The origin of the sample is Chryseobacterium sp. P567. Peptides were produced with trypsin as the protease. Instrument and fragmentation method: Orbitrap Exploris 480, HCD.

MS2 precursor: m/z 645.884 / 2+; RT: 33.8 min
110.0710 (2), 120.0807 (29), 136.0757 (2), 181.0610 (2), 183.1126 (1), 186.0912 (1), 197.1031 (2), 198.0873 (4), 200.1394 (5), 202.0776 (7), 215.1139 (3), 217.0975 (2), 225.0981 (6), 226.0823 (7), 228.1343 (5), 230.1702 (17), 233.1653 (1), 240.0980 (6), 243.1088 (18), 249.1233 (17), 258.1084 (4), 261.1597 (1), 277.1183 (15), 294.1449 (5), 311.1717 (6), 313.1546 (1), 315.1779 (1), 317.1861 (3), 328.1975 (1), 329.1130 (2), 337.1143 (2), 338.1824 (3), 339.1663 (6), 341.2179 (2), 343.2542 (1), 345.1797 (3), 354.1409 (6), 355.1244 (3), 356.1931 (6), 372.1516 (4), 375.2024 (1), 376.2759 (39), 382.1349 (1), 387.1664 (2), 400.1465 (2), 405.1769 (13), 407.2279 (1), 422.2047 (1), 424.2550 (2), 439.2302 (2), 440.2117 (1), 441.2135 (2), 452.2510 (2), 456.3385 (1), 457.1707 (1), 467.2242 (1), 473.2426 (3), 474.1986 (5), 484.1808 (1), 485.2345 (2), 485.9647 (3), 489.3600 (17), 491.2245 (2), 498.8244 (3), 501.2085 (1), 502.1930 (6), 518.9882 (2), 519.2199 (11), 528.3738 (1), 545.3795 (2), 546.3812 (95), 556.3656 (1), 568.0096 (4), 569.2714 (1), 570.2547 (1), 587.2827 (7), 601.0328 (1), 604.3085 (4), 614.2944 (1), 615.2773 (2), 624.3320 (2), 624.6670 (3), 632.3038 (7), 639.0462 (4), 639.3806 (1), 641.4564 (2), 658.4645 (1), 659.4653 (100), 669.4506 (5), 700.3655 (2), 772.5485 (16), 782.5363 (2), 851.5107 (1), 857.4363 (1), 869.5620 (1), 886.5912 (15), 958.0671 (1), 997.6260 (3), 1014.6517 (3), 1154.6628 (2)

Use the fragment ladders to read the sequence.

The precursor has m/z 645.884 and charge 2+, which gives a neutral mass of 1289.753 Da.

The y ions, taken from the C-terminus, build up from water plus a proton (19.018):
y1 376.2759: +357.2581 = K(+229.16)
y2 489.3600: +113.0841 = L/I
y3 546.3812: +57.0212 = G
y4 659.4653: +113.0841 = L/I
y5 772.5485: +113.0832 = L/I
y6 886.5912: +114.0427 = N
y7 1014.6517: +128.0605 = Q
From: last y ion; to: whole peptide (MH+); difference: 276.11 = a gap that may be E + F (this step gives no order)

The b-ion series, read from the N-terminus, with a start of 1.007 (one proton):
b2 277.1183: +276.1110 = a gap that may be E + F (this step gives no order)
b3 405.1769: +128.0586 = Q
b4 519.2199: +114.0430 = N
b5 632.3038: +113.0839 = L/I

Putting the steps together: <gap 276.1110>QNLLGLK[+229.1629]. This is not a full sequence. I and L are not distinguished.

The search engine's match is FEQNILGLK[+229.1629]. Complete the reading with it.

FE weighs 276.111, for the gap of 276.1110.
The whole peptide comes to 1289.755 Da, against 1289.753 measured.

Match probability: 99%
Peak annotations:
y4: 659.4653
y3: 546.3812
y1: 376.2759
F immonium: 120.0807
int(QN): 243.1088
y2: 489.3600
a2: 249.1233
tag ion: 230.1702
y5: 772.5485
b2: 277.1183
y6: 886.5912
b3: 405.1769
b4: 519.2199
b5: 632.3038
int(QNI): 356.1931
int(EQN-H2O): 354.1409
b4-NH3: 502.1930
int(EQ-H2O): 240.0980
int(NI-CO): 200.1394
int(NI): 228.1343
int(EQN): 372.1516
a5: 604.3085
int(EQ): 258.1084
y7-NH3: 997.6260
int(QN-CO): 215.1139
y7: 1014.6517
a4: 491.2245
b5-NH3: 615.2773
int(EQNI): 485.2345
b3-H2O: 387.1664
y4-H2O: 641.4564
int(NIL): 341.2179
y6-NH3: 869.5620
b4-H2O: 501.2085
y3-H2O: 528.3738
b5-H2O: 614.2944